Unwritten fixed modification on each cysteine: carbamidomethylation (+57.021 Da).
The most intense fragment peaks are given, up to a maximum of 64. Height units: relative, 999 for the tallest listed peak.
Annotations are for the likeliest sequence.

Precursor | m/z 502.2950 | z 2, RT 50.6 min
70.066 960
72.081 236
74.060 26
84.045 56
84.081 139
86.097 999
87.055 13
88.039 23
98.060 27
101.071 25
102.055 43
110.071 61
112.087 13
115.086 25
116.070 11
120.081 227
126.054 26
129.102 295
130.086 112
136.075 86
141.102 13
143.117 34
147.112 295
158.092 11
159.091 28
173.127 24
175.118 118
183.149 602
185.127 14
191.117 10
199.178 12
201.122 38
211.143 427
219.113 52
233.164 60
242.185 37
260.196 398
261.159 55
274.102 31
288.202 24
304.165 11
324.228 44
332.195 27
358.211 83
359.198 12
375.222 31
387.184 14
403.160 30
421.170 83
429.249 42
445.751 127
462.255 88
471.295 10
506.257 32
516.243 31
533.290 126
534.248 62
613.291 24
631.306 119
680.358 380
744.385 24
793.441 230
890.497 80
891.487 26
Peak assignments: 147.11 is y1, 260.20 is y2, 375.22 is y3, 462.26 is y4, 533.29 is y5, 680.36 is y6, 793.44 is y7, 890.50 is y8, 445.75 is y8(2+), 211.14 is b2, 324.23 is b3, 471.30 is b4, 744.39 is b7, 129.10 is y1-H2O, 130.09 is y1-NH3, 242.19 is y2-H2O, 183.15 is a2, 191.12 is FA-CO internal, 219.11 is FA internal, 233.16 is LF-CO internal, 261.16 is LF internal, 274.10 is ASD internal, 332.20 is LFA internal, 358.21 is PLF internal, 387.18 is ASDI internal, 421.17 is FASD internal, 429.25 is PLFA internal, 631.31 is PLFASD internal, 70.07 is immonium P, 84.08 is immonium K-NH3, 86.10 is immonium L/I, 88.04 is immonium D, 120.08 is immonium F
Ranking: {"LPLFASDIK": "99%"}
Mods: none | Calculated mass: 1002.5750 Da | Mass error: +0.5 ppm | Explained intensity: 84%

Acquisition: Biological source: Phaeodactylum tricornutum. Proteolysis: trypsin. MS/MS acquired on Q Exactive Plus.